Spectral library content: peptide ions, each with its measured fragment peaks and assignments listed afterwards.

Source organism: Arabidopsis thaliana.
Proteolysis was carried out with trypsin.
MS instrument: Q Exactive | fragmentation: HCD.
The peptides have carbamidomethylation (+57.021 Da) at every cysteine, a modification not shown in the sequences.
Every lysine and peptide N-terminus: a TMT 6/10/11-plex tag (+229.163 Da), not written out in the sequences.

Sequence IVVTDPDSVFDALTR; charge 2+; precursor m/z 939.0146
- 104.333:2.8%
- 104.388:2.9%
- 120.080:2.6% imm F
- 124.504:3.1%
- 124.616:2.1%
- 158.092:2.0% y_1-NH3
- 173.149:2.1%
- 173.441:3.2%
- 173.460:8.7%
- 175.119:11.9% y_1
- 175.156:2.1%
- 186.153:1.8%
- 230.170:46.0% tag ion
- 230.196:2.4%
- 248.181:2.1%
- 259.139:4.1% y_2-NH3
- 276.165:2.8% y_2
- 282.110:1.9%
- 315.258:23.8% a_1
- 343.253:45.5% b_1
- 372.223:2.3% y_3-NH3
- 376.277:5.8%
- 377.236:2.7%
- 407.031:1.8%
- 414.326:4.8% a_2
- 442.322:37.8% b_2
- 460.287:47.2% y_4
- 513.394:3.7% a_3
- 541.391:22.7% b_3
- 602.371:17.7%
- 639.333:14.7%
- 642.440:7.6% b_4
- 739.454:3.3% b_5-H2O
- 757.465:70.3% b_5
- 906.494:1.8%
- 906.968:12.2%
- 908.483:33.6% y_8
- 917.006:3.2%
- 917.496:3.4%
- 930.003:4.9% parent-H2O²⁺
- 969.540:8.4% b_7
- 970.556:5.0%
- 1023.508:2.1% y_9
- 1029.582:1.9%
- 1038.566:4.0% b_8-H2O
- 1056.574:4.8% b_8
- 1102.550:3.5% y_10-H2O
- 1103.546:4.3% y_10-NH3
- 1120.561:100.0% y_10
- 1155.655:2.8% b_9
- 1218.591:2.0%
- 1235.581:4.3% y_11
- 1239.722:4.1%
- 1240.708:2.3%
- 1276.671:5.1%
- 1336.632:15.9% y_12
- 1417.747:6.7% b_11
- 1418.728:4.2%
- 1435.697:12.0% y_13
- 1534.785:13.2% y_14
- 1535.774:14.0%
- 1719.871:2.7%
- 1720.890:4.5%
- 1723.918:3.2%
Match probability: 0.99

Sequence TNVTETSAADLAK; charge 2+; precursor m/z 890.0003
- 173.453:57.3%
- 176.157:7.6%
- 188.158:9.3%
- 229.167:6.6%
- 230.170:100.0% tag ion
- 248.179:20.0%
- 282.748:7.0%
- 301.241:7.4%
- 310.115:6.7%
- 329.238:10.6%
- 331.216:13.3% b_1
- 376.276:52.0% y_1
- 398.256:7.4%
- 445.262:30.1% b_2
- 447.311:19.9% y_2
- 516.331:23.9% a_3
- 521.912:6.5%
- 544.325:22.7% b_3
- 560.396:54.6% y_3
- 634.846:7.1%
- 645.373:10.5% b_4
- 675.418:15.9% y_4
- 710.828:13.5%
- 746.442:19.5%
- 774.415:21.7% b_5
- 810.881:7.7%
- 817.490:13.6% y_6
- 858.932:6.5%
- 867.452:19.0%
- 867.965:12.1%
- 868.479:18.8%
- 873.490:15.2%
- 880.450:16.5%
- 880.989:38.7% parent-H2O²⁺
- 904.526:18.8% y_7
- 962.481:10.3% b_7
- 1005.569:18.4% y_8
- 1007.799:6.8%
- 1036.070:6.5%
- 1104.565:8.2% b_9
- 1105.557:12.1%
- 1134.606:13.2% y_9
- 1219.595:50.8% b_10
- 1235.656:24.5% y_10
- 1292.129:7.1%
- 1332.659:16.0% b_11
- 1335.723:7.4%
- 1403.680:12.2%
- 1420.663:11.0%
- 1421.665:12.1%
- 1448.776:11.9% y_12
- 1449.704:20.8%
- 1450.671:11.4%
- 1451.648:9.7%
- 1498.616:7.0%
- 1505.710:7.1%
- 1548.764:9.1%
- 1549.793:9.9%
- 1593.680:8.0%
- 1603.822:9.2%
- 1604.798:7.9%
- 1619.784:20.2%
- 1620.811:68.3%
- 1621.820:82.4%
Match probability: 0.99